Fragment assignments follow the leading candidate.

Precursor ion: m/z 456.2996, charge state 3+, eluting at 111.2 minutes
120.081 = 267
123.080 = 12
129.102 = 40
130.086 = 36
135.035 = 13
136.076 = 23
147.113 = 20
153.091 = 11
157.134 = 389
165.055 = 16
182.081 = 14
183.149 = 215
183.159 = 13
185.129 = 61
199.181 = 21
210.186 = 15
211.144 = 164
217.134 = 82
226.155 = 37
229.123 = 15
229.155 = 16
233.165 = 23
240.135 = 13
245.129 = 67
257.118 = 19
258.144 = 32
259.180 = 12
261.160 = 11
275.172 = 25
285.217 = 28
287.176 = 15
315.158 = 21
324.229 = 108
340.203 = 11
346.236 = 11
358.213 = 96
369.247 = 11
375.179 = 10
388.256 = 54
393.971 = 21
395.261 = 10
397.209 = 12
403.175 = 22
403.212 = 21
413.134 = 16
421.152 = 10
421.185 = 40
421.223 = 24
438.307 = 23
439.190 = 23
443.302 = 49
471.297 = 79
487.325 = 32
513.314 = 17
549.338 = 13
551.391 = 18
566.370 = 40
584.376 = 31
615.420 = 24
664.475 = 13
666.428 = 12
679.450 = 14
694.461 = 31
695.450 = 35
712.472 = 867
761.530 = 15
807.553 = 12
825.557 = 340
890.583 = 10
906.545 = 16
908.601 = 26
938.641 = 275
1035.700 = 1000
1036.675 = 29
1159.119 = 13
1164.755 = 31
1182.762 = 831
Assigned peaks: 147.11 y1+ +K | 275.17 y2+ +Q | 388.26 y3+ +L | 487.33 y4+ +V | 615.42 y5+ +K | 712.47 y6+ +P | 825.56 y7+ +L | 938.64 y8+ +L | 1035.70 y9+ +P | 1182.76 y10+ +F | 185.13 b2+ +AL | 129.10 y1-H2O+ | 130.09 y1-NH3+ | 258.14 y2-NH3+ | 695.45 y6-NH3+ | 157.13 a2+ | 183.15 int PL-CO | 211.14 int PL | 217.13 int FP-CO | 226.16 int PK | 233.17 int LF-CO | 245.13 int FP | 261.16 int LF | 324.23 int PLL | 358.21 int LFP | 438.31 int LPKV | 471.30 int LFPL | 566.37 int PKVLQ | 120.08 imm(F)
Ranking: {"ALFPLLPKVLQK": 0.99}
Modifications: none
Cleavages seen: 10 of 11
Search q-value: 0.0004
Protein match: E3 SUMO-protein ligase ZBED1 (ZBED1, O96006)
Residues: 596-607
Species: Homo sapiens
Measured neutral mass: 1365.877 Da
Residues whose order the peaks leave open: A1-L2

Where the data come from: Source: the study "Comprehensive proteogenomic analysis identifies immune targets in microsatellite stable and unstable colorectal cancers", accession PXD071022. In terms of species, the sample is from Homo sapiens. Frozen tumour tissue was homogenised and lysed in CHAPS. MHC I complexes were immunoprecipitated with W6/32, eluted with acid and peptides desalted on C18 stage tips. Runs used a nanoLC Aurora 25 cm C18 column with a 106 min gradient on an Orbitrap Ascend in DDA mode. Sample details: material: primary tumor tissue (colon); clinical group: colorectal adenocarcinoma; extract: HLA class I peptides (W6/32 immunoprecipitation). The spectra come from peptides that were not subjected to protease digestion. Instrument = Orbitrap Ascend.